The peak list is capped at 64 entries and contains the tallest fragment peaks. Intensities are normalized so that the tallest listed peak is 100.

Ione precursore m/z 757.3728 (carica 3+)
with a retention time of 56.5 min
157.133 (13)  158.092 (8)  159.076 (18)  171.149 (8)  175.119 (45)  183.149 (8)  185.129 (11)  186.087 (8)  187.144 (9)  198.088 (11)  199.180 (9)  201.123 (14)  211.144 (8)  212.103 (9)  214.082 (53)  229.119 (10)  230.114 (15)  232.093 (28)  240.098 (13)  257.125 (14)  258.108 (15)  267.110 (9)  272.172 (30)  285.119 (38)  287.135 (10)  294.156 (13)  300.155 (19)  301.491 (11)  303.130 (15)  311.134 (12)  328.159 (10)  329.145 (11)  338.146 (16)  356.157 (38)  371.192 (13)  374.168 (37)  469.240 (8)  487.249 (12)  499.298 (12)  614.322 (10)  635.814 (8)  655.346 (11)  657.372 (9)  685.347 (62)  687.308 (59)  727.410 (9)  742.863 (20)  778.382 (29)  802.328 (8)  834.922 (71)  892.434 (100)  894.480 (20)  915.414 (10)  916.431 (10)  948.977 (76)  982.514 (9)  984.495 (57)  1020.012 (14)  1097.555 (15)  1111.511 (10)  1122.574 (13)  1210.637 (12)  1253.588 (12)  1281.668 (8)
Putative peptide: SGSAAIDLADVAAGRLDGYYER
Chance of being right: 99%
Modified residues: none | Chemical formula: C97H152N28O35 | Calculated mass: 2269.0975 Da | Precursor error: -0.4 ppm | Bond coverage: 12 of 21 | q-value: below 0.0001 | Precursor neutral mass: 2269.097 Da | Stretches of unproven order: S1-S3, A12-R15, L16-D17, G18-E21
Ions assigned: 175.119 y1+ | 687.308 y5+ | 915.414 y7+ | 635.814 y11++ | 685.347 y12++ | 742.863 y13++ | 778.382 y14++ | 834.922 y15++ | 892.434 y16++ | 948.977 y17++ | 984.495 y18++ | 1020.012 y19++ | 232.093 b3+ | 303.130 b4+ | 374.168 b5+ | 487.249 b6+ | 158.092 y1-NH3+ | 287.135 y2-NH3+ | 1111.511 y9-NH3+ | 1253.588 y11-NH3+ | 214.082 b3-H2O+ | 285.119 b4-H2O+ | 356.157 b5-H2O+ | 469.240 b6-H2O+ | 157.133 AI-CO internal | 159.076 SA internal | 185.129 AI internal | 201.123 ID-CO internal | 212.103 SAA-H2O internal | 229.119 ID internal | 230.114 SAA internal | 300.155 AID internal | 371.192 AAID internal

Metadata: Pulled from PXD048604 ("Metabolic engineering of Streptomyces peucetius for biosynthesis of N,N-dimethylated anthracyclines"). Biological source: Streptomyces peucetius subsp. caesius. Proteins were subjected to digestion with trypsin. Acquisition: HCD on Q Exactive HF.